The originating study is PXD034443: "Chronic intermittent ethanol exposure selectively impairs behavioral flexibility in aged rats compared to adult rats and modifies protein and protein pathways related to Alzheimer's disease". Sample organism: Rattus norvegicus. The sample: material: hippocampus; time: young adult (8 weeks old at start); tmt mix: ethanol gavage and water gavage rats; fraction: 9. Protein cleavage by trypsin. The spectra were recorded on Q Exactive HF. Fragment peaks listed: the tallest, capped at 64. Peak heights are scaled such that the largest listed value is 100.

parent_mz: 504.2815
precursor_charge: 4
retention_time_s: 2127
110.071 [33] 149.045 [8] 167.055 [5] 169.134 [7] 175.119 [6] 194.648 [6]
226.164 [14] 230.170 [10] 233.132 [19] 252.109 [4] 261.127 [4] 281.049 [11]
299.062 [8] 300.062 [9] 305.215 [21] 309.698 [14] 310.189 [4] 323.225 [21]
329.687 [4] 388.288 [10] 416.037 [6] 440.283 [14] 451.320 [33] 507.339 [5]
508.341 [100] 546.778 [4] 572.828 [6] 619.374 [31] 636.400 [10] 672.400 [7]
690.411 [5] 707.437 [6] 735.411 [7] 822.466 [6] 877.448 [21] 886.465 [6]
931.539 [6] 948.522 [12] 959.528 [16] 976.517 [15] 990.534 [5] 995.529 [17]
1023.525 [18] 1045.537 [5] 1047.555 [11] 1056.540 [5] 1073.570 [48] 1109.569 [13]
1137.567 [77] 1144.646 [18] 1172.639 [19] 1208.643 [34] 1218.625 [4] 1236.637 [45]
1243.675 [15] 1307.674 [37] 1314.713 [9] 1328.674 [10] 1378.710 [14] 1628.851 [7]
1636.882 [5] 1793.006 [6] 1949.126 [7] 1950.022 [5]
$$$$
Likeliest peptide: [+304.2071]-M[+15.9949]ISYAHNVAAQGK[+304.2071] (98%)
Mods: a TMTpro tag on the N-terminus, oxidation on M1 and a TMTpro tag on K13
Precursor error: +0.3 ppm
Intensity explained: 66%
Bond coverage: 8 of 12
Neutral mass: 2013.097 Da
Peptide ends: one end was not made by the enzyme
Interpreted peaks: 508.341 -> y2+; 1137.567 -> b7+; 1073.570 -> b7-CH4SO+; 1236.637 -> b8+; 1307.674 -> b9+; 1208.643 -> a8+; 451.320 -> y1+; 110.071 -> immonium H; 619.374 -> y3-NH3+; 305.215 -> tag ion; 1172.639 -> b8-CH4SO+; 1023.525 -> b6+; 995.529 -> a6+; 959.528 -> b6-CH4SO+; 1243.675 -> b9-CH4SO+; 1378.710 -> b10+; 226.164 -> y1++; 1109.569 -> a7+; 636.400 -> y3+; 1314.713 -> b10-CH4SO+; 886.465 -> b5+; 707.437 -> y4+; 822.466 -> b5-CH4SO+; 690.411 -> y4-NH3+; 310.189 -> y3-NH3++; 252.109 -> int. HN; 1218.625 -> b8-H2O+